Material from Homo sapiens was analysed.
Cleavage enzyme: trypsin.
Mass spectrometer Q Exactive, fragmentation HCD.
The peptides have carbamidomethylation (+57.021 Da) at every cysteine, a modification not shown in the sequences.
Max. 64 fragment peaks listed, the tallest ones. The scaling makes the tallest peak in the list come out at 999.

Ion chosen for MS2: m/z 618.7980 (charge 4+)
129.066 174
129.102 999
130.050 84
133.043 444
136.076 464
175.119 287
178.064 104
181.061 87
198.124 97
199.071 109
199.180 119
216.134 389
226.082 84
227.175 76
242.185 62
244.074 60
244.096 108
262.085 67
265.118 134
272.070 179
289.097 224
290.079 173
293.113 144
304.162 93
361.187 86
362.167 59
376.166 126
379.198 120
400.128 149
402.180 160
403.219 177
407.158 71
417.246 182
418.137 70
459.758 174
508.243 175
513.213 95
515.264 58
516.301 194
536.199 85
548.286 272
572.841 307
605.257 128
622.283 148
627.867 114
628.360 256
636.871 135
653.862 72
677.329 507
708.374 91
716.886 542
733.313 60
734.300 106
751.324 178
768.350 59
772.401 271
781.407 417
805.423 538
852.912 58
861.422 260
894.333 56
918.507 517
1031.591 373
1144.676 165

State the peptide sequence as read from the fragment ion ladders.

The uncharged mass of the precursor at m/z 618.7980 (4+) is 2471.163 Da.

Reading the y ions from the C-terminus, with water plus a proton (19.018) as the start:
y1 175.119: +156.101 = R
y2 304.162: +129.043 = E
y3 417.246: +113.084 = L/I
y4 548.286: +131.040 = M
y5 677.329: +129.043 = E
y6 805.423: +128.094 = K
y7 918.507: +113.084 = L/I
y8 1031.591: +113.084 = L/I
y9 1144.676: +113.085 = L/I
Difference between MH+ and the last y ion: 1327.49 = unidentified residues

Reading the b ions from the N-terminus, with a proton (1.007) as the start:
b2 216.134: +215.127 = a gap consistent with K + S
b3 379.198: +163.064 = Y
b4 508.243: +129.045 = E
b5 622.283: +114.040 = N
b6 751.324: +129.041 = E

Given the precursor mass, the b ion at 751.324 and the y ion at 1144.676 break bonds that are 577.18 apart: unidentified residues

From these steps alone: <215.127>YENE<577.18>LLLKEMLER. Any L could be I.

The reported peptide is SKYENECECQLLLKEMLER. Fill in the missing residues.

SK accounts for the 215.127 gap (calc. 215.127).
C(cam)EC(cam)Q accounts for the 577.18 gap (calc. 577.162).
Total: 2471.149 Da calculated, 2471.163 Da from the precursor.

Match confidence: 99%
Peak assignments: 133.043 (imm(C(cam))); 136.076 (imm(Y)); 175.119 (y1); 198.124 (b2-H2O); 199.180 (internal LL-CO); 216.134 (b2); 227.175 (internal LL); 242.185 (internal LK); 262.085 (internal EC-CO); 265.118 (internal YE-CO); 272.070 (internal EC-H2O); 289.097 (internal CQ); 290.079 (internal EC); 293.113 (internal YE); 304.162 (y2); 361.187 (b3-H2O); 362.167 (b3-NH3); 376.166 (b6^2+); 379.198 (b3); 400.128 (internal ECQ-H2O); 402.180 (internal CQL); 403.219 (y6^2+); 407.158 (internal YEN); 417.246 (y3); 418.137 (internal ECQ); 459.758 (y7^2+); 508.243 (b4); 515.264 (internal CQLL); 516.301 (y8^2+); 536.199 (internal YENE); 548.286 (y4); 572.841 (y9^2+); 605.257 (b5-NH3); 622.283 (b5); 627.867 (y10-H2O^2+); 628.360 (y10-NH3^2+); 636.871 (y10^2+); 677.329 (y5); 708.374 (y11-NH3^2+); 716.886 (y11^2+); 733.313 (b6-H2O); 734.300 (b6-NH3); 751.324 (b6); 772.401 (y12-H2O^2+); 781.407 (y12^2+); 805.423 (y6); 852.912 (y13-NH3^2+); 861.422 (y13^2+); 894.333 (b7-NH3); 918.507 (y7); 1031.591 (y8); 1144.676 (y9)